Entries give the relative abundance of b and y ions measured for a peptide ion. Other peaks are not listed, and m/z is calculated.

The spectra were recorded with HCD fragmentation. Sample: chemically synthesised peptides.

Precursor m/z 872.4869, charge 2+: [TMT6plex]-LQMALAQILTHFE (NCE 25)
295.129 ... 7 [y2]
343.254 ... 11 [b1]
432.188 ... 56 [y3]
471.313 ... 7 [b2]
533.235 ... 34 [y4]
571.814 ... 2 [y10^2]
602.353 ... 5 [b3]
646.320 ... 17 [y5]
673.390 ... 7 [b4]
725.426 ... 71 [b11^2]
759.404 ... 6 [y6]
786.474 ... 13 [b5]
798.960 ... 100 [b12^2]
857.512 ... 12 [b6]
887.462 ... 3 [y7]
958.499 ... 5 [y8]
985.570 ... 22 [b7]
1071.583 ... 2 [y9]
1098.654 ... 26 [b8]
1142.620 ... 3 [y10]
1211.738 ... 34 [b9]
1273.661 ... 2 [y11]
1312.786 ... 37 [b10]
1401.719 ... 4 [y12]

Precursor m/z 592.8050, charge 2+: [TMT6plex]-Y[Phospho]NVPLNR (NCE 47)
175.119 ... 64 [y1]
289.162 ... 14 [y2]
402.246 ... 4 [y3]
473.200 ... 26 [b1]
499.299 ... 43 [y4]
587.243 ... 100 [b2]
598.367 ... 8 [y5]
686.311 ... 56 [b3]
712.410 ... 6 [y6]
783.364 ... 2 [b4]
896.448 ... 2 [b5]

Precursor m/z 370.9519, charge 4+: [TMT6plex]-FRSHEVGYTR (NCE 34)
175.119 ... 19 [y1]
220.119 ... 2 [y3^2]
253.148 ... 7 [b4^3]
267.173 ... 5 [b2^2]
276.167 ... 31 [y2]
296.163 ... 12 [b5^3]
310.690 ... 8 [b3^2]
329.185 ... 1 [b6^3]
377.239 ... 1 [b1]
379.219 ... 100 [b4^2]
436.230 ... 1 [b9^3]
439.230 ... 18 [y3]
443.740 ... 69 [b5^2]
493.274 ... 4 [b6^2]
496.251 ... 75 [y4]
521.785 ... 11 [b7^2]
595.320 ... 8 [y5]
620.372 ... 4 [b3]
724.362 ... 1 [y6]

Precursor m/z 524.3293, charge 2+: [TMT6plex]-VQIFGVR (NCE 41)
175.119 ... 90 [y1]
274.187 ... 4 [y2]
329.239 ... 40 [b1]
331.209 ... 9 [y3]
457.297 ... 100 [b2]
478.277 ... 15 [y4]
570.381 ... 66 [b3]
591.361 ... 13 [y5]
717.450 ... 29 [b4]
719.420 ... 29 [y6]
774.471 ... 58 [b5]

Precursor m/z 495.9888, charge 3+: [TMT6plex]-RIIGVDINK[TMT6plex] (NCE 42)
193.639 ... 22 [b1^2]
250.181 ... 4 [b2^2]
306.723 ... 3 [b3^2]
335.234 ... 18 [b4^2]
376.276 ... 31 [y1]
384.768 ... 6 [b5^2]
386.271 ... 11 [b1]
442.282 ... 100 [b6^2]
498.824 ... 2 [b7^2]
499.355 ... 2 [b2]
555.845 ... 3 [b8^2]
603.403 ... 16 [y3]
612.439 ... 1 [b3]
669.461 ... 6 [b4]
718.430 ... 9 [y4]
768.529 ... 2 [b5]
874.520 ... 2 [y6]
883.556 ... 16 [b6]
1110.683 ... 1 [b8]

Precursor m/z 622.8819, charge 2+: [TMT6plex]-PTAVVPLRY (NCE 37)
182.081 ... 3 [y1]
338.182 ... 5 [y2]
428.271 ... 10 [b2]
499.308 ... 35 [b3]
532.345 ... 20 [b8^2]
548.319 ... 17 [y4]
598.376 ... 87 [b4]
647.388 ... 12 [y5]
697.445 ... 100 [b5]
746.456 ... 13 [y6]
794.497 ... 3 [b6]
817.493 ... 17 [y7]
907.581 ... 16 [b7]
918.541 ... 15 [y8]